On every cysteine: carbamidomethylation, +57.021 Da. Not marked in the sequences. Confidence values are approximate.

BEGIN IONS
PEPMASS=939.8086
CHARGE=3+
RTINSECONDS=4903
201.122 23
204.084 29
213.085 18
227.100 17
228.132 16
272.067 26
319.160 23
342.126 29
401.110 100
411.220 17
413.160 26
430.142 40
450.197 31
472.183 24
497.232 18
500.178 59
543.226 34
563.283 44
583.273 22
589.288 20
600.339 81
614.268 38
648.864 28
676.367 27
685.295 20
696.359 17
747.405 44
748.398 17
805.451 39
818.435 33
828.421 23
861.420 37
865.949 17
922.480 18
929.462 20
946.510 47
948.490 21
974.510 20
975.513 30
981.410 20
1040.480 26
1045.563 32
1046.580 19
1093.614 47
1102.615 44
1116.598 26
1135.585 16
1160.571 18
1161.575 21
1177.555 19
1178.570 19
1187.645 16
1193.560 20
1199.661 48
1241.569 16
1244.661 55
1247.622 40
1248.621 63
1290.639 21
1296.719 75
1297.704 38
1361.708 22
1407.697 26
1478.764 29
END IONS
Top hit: DLNK[Carbamyl]SINPDEAVAYGAAVQAAILMGDK
Chance of being right: 0.85
Precursor mass error: +0.9 ppm; Share of listed intensity explained: 28%; Bond coverage: 13 of 26; Residues the ladder does not order: D1-N7, P8-V12, A13-Y14, G25-K27
Ion assignments: 201.122 is a2, 319.160 is y3, 342.126 is internal PDE, 450.197 is y4, 497.232 is b4-NH3, 563.283 is y5, 583.273 is b5-H2O, 676.367 is y6, 696.359 is b6-H2O, 747.405 is y7, 818.435 is y8, 828.421 is b7, 929.462 is y9-NH3, 946.510 is y9, 1045.563 is y10, 1116.598 is y11, 1187.645 is y12, 1244.661 is y13, 1478.764 is y15

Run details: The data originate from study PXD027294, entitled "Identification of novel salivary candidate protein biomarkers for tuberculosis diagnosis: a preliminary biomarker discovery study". Sample organism: Homo sapiens. Experimental condition: material: saliva. The proteins were cleaved with trypsin. Measured on Q Exactive (HCD).